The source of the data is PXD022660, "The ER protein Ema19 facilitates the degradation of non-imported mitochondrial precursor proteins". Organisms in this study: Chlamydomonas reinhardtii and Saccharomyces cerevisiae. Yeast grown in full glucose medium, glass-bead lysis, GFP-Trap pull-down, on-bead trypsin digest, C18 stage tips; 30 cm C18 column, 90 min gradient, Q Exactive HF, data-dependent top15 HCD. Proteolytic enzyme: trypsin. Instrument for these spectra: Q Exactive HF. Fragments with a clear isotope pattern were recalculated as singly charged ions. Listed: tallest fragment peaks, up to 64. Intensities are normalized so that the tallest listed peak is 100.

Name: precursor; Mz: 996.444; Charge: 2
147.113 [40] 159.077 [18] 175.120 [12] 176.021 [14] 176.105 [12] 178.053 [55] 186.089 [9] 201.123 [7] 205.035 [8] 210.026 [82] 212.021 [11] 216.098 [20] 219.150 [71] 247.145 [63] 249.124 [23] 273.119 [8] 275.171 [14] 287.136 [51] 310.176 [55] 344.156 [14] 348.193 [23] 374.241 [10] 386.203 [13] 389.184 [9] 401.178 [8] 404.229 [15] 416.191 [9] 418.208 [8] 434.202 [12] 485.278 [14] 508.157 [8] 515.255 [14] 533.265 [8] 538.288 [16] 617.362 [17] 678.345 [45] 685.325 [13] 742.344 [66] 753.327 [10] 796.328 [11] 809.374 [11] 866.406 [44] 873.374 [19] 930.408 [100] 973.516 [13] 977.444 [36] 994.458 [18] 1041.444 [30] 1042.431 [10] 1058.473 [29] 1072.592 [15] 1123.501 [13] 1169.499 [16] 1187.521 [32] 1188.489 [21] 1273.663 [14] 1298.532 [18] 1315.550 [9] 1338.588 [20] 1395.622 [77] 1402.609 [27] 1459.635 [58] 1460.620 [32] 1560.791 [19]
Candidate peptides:
  VFTGQGSQEQGMGM[+15.9949]DLYK | 0.99
Explained intensity: 65%
Bond coverage: 14 of 17
From protein: Fatty acid synthase subunit beta (FAS1, P07149)
Residues: 1665-1682
Measured neutral mass: 1990.873 Da
Peptide ends: one end was not made by the enzyme
Order not shown by the fragments: V1-F2, G4-Q5, D15-L16
Fragment annotation:
* 930.408 = y(8)
* 1395.622 = y(13)-CH4SO
* 219.150 = a(2)
* 742.344 = y(6)
* 247.145 = b(2)
* 1459.635 = y(13)
* 310.176 = y(2)
* 287.136 = int TGQ
* 678.345 = y(6)-CH4SO
* 866.406 = y(8)-CH4SO
* 147.113 = y(1)
* 1187.521 = y(10)
* 1041.444 = y(9)-NH3
* 1058.473 = y(9)
* 1402.609 = y(12)
* 348.193 = b(3)
* 249.124 = int FT
* 216.098 = int SQ
* 873.374 = y(7)
* 1298.532 = y(11)-NH3
* 159.077 = int TG
* 538.288 = y(4)
* 1169.499 = y(10)-H2O
* 344.156 = int TGQG
* 515.255 = b(5)-H2O
* 685.325 = y(5)
* 434.202 = int FTGQ
* 186.089 = int GQ
* 1315.550 = y(11)
* 401.178 = int QGSQ
* 533.265 = b(5)
* 273.119 = int QGS